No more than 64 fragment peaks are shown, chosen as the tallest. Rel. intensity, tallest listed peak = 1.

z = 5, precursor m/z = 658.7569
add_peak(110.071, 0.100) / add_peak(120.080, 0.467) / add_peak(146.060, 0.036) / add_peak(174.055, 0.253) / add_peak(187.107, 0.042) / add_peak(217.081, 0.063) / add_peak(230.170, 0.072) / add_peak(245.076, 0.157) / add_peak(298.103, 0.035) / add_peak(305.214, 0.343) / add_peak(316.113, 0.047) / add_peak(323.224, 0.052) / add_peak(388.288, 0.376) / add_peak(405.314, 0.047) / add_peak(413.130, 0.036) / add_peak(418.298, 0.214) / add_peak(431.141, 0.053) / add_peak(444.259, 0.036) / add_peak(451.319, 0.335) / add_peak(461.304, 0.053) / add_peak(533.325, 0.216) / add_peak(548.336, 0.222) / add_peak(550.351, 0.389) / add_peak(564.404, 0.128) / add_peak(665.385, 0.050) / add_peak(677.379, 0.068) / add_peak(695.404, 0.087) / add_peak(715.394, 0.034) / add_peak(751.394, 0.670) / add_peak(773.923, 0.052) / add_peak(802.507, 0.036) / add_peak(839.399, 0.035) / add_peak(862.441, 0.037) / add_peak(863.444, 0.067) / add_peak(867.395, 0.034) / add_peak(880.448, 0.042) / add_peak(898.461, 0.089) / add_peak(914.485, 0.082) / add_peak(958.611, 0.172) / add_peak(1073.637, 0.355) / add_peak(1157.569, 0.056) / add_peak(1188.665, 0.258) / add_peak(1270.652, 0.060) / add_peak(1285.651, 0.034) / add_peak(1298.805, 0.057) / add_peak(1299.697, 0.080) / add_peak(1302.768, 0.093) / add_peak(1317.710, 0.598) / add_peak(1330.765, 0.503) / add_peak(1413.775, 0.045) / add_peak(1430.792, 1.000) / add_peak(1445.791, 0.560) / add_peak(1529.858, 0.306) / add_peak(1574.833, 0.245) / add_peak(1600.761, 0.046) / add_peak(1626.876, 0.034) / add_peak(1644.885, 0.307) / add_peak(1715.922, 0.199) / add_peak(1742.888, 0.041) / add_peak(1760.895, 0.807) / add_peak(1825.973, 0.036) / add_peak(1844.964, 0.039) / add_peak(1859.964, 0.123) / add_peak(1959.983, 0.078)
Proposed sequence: [+304.2071]-IDW[+31.9898]FK[+304.2071]DEADVLEDDRTHIK[+304.2071]
ID confidence: 0.90
Elemental formula: C128[13C]21H232N30[15N]6O46
Monoisotopic mass: 3288.7448 Da
Cleavages seen: 17 of 18
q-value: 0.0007
Protein match: Titin (Ttn, A2ASS6)
Position in protein: 18639-18657
Observed mass: 3288.748 Da
Assignments: 1430.792 -> y(9) | 1760.895 -> b(9) | 751.394 -> b(3) | 1317.710 -> y(8) | 1445.791 -> b(6) | 1330.765 -> b(5) | 120.080 -> F immonium | 1073.637 -> y(6) | 305.214 -> whole tag | 451.319 -> y(1) | 1644.885 -> y(11) | 1529.858 -> y(10) | 1188.665 -> y(7) | 1574.833 -> b(7) | 548.336 -> int. K[+304.2071]D | 533.325 -> b(2) | 418.298 -> b(1) | 1715.922 -> y(12) | 958.611 -> y(5) | 245.076 -> int. DE | 564.404 -> y(2) | 1859.964 -> b(10) | 110.071 -> H immonium | 1302.768 -> a(5) | 898.461 -> b(4) | 695.404 -> int. FK[+304.2071]D | 1299.697 -> y(8)-H2O | 1959.983 -> y(14) | 677.379 -> int. K[+304.2071]DE | 217.081 -> int. DE-CO | 1157.569 -> b(14)-H2O²⁺ | 431.141 -> int. DEAD | 316.113 -> int. DEA | 1413.775 -> y(9)-NH3 | 880.448 -> b(4)-H2O | 1742.888 -> b(9)-H2O | 1844.964 -> y(13) | 802.507 -> y(4) | 298.103 -> int. DEA-H2O | 1626.876 -> y(11)-H2O

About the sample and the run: The sample originates from Mus musculus. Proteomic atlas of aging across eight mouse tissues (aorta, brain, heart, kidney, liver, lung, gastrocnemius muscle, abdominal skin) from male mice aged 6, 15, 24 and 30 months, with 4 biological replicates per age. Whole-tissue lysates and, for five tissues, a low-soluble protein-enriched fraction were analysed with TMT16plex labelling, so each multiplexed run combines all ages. Conditions of this sample: strain: C57BL/6J; genotype: wild type; mixed in run: ages 6, 15, 24 and 30 months. The digestion used trypsin. Instrument = Orbitrap Fusion Lumos.